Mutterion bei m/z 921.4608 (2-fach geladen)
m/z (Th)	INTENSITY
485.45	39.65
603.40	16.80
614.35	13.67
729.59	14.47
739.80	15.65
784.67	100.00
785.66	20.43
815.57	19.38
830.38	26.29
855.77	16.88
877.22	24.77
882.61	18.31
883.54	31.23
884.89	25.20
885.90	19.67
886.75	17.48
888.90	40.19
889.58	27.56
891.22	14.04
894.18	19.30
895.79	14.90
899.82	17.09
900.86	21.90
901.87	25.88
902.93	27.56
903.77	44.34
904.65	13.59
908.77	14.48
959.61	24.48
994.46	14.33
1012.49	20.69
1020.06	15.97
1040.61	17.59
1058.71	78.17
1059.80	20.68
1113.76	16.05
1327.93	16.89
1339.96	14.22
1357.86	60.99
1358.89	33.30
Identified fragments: 485.45 is y4 | 784.67 is y7 +PSD | 883.54 is y8 +V | 1012.49 is y9 +E | 1113.76 is y10 +T | 1327.93 is y12 +VD | 614.35 is b6 | 729.59 is b7 +D | 830.38 is b8 +T | 959.61 is b9 +E | 1058.71 is b10 +V | 1357.86 is b13 +PSD | 1040.61 is b10-H2O | 785.66 is y7 13C | 1059.80 is b10 13C | 1358.89 is b13 13C
Plausible peptides:
1. SPSDKVDTEVPSDPQLK (confidence 99%)
PTMs: none
Calculated mass: 1840.9054 Da
Precursor mass error: +0.9 ppm
Matched intensity: 52%

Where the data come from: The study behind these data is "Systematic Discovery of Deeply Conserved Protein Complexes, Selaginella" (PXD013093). The analysed material came from Selaginella moellendorffii. Digest: trypsin. For these measurements the instrument was Orbitrap Fusion Lumos. Fragments were measured at unit resolution, so match them within 0.5 m/z.